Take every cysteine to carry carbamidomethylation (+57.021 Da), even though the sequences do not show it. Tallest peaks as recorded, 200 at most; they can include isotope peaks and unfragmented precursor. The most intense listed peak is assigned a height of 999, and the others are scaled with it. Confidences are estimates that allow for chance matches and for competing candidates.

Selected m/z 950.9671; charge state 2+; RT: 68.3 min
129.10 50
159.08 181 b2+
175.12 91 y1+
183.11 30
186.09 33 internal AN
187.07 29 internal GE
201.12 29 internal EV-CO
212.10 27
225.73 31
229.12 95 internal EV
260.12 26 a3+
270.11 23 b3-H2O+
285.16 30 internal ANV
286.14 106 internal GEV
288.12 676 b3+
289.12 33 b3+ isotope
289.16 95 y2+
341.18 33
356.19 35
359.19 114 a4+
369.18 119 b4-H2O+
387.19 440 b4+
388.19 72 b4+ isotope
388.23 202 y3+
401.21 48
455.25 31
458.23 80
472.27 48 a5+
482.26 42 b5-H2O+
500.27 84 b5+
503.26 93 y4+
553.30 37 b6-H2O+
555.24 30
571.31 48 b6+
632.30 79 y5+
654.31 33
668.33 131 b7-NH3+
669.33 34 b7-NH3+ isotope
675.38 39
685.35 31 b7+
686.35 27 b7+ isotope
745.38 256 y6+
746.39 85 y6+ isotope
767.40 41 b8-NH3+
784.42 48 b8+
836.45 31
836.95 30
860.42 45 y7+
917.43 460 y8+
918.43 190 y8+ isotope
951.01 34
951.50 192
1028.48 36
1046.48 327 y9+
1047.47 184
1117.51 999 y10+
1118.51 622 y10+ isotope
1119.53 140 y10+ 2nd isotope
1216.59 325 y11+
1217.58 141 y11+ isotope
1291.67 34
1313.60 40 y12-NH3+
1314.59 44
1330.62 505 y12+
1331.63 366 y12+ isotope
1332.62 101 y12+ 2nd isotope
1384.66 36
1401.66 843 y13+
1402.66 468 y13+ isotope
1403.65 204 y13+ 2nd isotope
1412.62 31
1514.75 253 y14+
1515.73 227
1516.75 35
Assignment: TGEVIANVAEGDLEDVNR
Conf.: 0.99
Molecular formula: C78H129N23O32
Theoretical neutral mass: 1899.9174 Da
Precursor error: +1.2 ppm
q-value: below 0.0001
From protein: Aldehyde dehydrogenase family 2 member B7a (ALDH2B7a, A0A3Q7FSE5)
Location: 79-96
Species: Solanum lycopersicum
Order taken from the database: T1-G2

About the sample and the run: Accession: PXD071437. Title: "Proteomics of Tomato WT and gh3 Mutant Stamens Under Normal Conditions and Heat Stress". Taxon: Solanum lycopersicum. Conditions of this sample: strain: Micro-Tom; material: stamens from 10 mm floral buds. Cleaved with trypsin. Measured on Q Exactive.